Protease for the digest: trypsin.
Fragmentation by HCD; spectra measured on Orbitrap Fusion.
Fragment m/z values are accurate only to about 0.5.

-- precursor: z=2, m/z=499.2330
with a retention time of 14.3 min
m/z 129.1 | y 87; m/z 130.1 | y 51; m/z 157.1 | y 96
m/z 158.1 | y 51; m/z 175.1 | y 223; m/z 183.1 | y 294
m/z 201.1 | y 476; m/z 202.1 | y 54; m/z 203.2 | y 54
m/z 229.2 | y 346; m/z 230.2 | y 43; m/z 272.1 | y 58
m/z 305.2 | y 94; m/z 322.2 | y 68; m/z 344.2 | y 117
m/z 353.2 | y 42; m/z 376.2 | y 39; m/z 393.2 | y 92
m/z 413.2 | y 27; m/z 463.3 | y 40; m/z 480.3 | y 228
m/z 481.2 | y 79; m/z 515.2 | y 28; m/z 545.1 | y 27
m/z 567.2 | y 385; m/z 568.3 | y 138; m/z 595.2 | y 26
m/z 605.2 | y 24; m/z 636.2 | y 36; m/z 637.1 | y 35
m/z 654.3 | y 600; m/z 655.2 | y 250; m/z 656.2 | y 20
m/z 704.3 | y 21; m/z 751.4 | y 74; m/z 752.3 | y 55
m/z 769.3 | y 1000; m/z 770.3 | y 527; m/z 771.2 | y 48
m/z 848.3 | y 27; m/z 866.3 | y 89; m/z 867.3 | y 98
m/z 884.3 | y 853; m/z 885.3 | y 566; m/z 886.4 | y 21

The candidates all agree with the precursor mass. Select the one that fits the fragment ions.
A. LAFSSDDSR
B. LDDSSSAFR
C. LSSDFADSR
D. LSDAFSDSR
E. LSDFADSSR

B: LDDSSSAFR.

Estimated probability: 99%
Fragment annotation: 157.1 = y1-H2O, 175.1 = y1, 201.1 = a2, 229.2 = b2, 305.2 = y2-NH3, 322.2 = y2, 344.2 = b3, 393.2 = y3, 413.2 = b4-H2O, 463.3 = y4-NH3, 480.3 = y4, 481.2 = y4 M+1, 567.2 = y5, 568.3 = y5 M+1, 605.2 = b6, 636.2 = y6-H2O, 654.3 = y6, 655.2 = y6 M+1, 751.4 = y7-H2O, 769.3 = y7, 770.3 = y7 M+1, 866.3 = y8-H2O, 867.3 = y8-NH3, 884.3 = y8, 885.3 = y8 M+1